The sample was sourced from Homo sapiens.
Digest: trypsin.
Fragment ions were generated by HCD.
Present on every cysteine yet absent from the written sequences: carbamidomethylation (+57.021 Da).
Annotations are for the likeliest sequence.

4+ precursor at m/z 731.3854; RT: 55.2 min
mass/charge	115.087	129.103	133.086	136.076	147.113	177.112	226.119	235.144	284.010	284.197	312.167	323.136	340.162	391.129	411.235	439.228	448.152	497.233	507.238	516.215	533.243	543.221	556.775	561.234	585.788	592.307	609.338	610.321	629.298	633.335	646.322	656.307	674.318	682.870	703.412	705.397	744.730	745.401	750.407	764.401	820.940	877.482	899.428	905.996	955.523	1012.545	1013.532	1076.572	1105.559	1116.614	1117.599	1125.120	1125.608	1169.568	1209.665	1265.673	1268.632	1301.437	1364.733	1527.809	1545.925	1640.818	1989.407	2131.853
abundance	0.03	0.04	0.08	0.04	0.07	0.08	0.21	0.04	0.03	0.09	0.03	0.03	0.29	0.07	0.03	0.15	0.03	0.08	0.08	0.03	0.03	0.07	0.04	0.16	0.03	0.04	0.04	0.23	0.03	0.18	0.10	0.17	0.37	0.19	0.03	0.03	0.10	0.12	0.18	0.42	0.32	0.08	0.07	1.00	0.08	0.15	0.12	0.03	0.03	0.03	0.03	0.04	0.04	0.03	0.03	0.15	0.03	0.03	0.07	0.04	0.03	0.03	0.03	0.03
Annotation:
mz,ion
129.103,y1-18
136.076,Y immonium
147.113,y1
226.119,internal-PQ
284.197,internal-GLL
340.162,internal-PQN
391.129,b4
439.228,internal-PQNV
448.152,b5
497.233,b6-64
533.243,a6
543.221,b6-18
561.234,b6
609.338,internal-PQNVGL
610.321,b7-64
633.335,y11^2
646.322,a7
656.307,b7-18
674.318,b7
682.870,y12^2
703.412,y6
750.407,y20^3
764.401,y13^2
820.940,y14^2
877.482,y15^2
899.428,b9
905.996,y16^2
955.523,y17^2
1012.545,y18^2
1076.572,y19^2
1105.559,b12-64
1125.120,y20^2
1169.568,b12
1265.673,y11
1364.733,y12
1527.809,y13
1640.818,b16-17
Best match: M[Oxidation]GGEGLLPQNVGLLYVGGYERPFAQIK
Confidence: 99%
Other contenders: none
Molecular formula: C133H208N34O38S
Theoretical neutral mass: 2921.5109 Da
Precursor mass error: +0.5 ppm
Explained intensity: 81%
Bonds covered: 15 of 26
Protein: mRNA-capping enzyme (RNGTT, O60942)
Species: Homo sapiens